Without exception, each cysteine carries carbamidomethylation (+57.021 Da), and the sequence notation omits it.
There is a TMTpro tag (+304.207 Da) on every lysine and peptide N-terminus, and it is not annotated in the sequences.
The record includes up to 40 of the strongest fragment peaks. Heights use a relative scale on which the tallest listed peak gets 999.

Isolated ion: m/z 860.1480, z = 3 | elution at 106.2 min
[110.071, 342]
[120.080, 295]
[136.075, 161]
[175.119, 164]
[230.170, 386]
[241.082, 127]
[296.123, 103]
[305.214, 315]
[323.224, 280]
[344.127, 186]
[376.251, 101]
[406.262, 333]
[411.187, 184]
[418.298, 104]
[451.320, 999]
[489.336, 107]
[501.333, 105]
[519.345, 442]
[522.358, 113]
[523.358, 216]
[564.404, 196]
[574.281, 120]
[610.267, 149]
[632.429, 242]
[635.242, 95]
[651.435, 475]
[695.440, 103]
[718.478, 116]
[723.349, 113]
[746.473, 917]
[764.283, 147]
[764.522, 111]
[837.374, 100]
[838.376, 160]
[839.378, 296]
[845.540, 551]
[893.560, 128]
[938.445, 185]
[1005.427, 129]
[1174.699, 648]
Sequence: TLINVPMDSEPPSEISLK, 0.99
Modified residues: only the fixed ones
Elemental formula: C102[13C]14H194N22[15N]4O36S
Explained intensity: 59%
Bond coverage: 11 of 17
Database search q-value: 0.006
Protein match: Coatomer subunit beta (Copb1, Q9JIF7)
Protein positions: 10-27
Species: Mus musculus
Peptide ends: one end was not made by the enzyme
Stretches of unproven order: P6-E10, P11-S13
Identified fragments:
451.320  y1
746.473  b4
1174.699  y8
845.540  b5
651.435  y3
519.345  b2
406.262  b1
305.214  tag ion
632.429  b3
564.404  y2
344.127  int PMD
411.187  int SEPP
893.560  y5
718.478  a4
764.522  y4
501.333  b2-H2O

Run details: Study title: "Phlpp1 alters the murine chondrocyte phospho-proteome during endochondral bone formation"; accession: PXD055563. Sample source (organism): Mus musculus. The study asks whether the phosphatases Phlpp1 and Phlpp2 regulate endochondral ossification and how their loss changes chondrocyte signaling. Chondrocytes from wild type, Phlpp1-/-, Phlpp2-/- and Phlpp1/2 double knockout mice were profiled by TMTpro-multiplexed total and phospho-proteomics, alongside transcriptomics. Conditions of this sample: material: chondrocytes; extract: total protein (unenriched); fraction: 06. For digestion, trypsin was used. The instrument was Orbitrap Fusion Lumos.